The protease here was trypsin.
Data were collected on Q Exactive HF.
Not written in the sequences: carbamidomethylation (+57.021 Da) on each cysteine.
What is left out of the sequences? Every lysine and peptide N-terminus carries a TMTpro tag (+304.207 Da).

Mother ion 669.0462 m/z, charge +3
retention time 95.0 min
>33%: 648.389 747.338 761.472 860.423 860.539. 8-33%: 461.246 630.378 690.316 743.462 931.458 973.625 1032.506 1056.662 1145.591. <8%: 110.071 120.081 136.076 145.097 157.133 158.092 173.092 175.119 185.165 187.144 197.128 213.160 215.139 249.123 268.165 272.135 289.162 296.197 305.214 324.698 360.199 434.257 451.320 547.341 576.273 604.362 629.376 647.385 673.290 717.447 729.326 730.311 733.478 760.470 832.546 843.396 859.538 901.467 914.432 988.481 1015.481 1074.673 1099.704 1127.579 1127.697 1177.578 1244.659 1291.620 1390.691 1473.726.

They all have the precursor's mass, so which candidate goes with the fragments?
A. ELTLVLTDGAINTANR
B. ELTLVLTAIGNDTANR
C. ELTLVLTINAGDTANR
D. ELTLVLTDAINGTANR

It's B: ELTLVLTAIGNDTANR. b and y ions with a match: 15 for A, 19 for B, 16 for C and 15 for D.

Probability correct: 0.99
Peak assignments: 145.097 is int(TA-CO); 158.092 is y1-NH3; 173.092 is int(TA); 175.119 is y1; 185.165 is int(LV-CO); 187.144 is int(LT-CO); 197.128 is int(LT-H2O); 213.160 is int(LV); 215.139 is int(LT); 272.135 is y2-NH3; 289.162 is y2; 305.214 is intact tag; 360.199 is y3; 434.257 is b1; 461.246 is y4; 547.341 is b2; 576.273 is y5; 630.378 is b3-H2O; 648.389 is b3; 673.290 is y6-NH3; 690.316 is y6; 729.326 is y7-H2O; 730.311 is y7-NH3; 733.478 is a4; 743.462 is b4-H2O; 747.338 is y7; 761.472 is b4; 832.546 is a5; 843.396 is y8-NH3; 860.423 is y8; 860.539 is b5; 914.432 is y9-NH3; 931.458 is y9; 973.625 is b6; 1015.481 is y10-NH3; 1032.506 is y10; 1056.662 is b7-H2O; 1074.673 is b7; 1127.579 is y11-H2O; 1127.697 is b8-H2O; 1145.591 is y11; 1244.659 is y12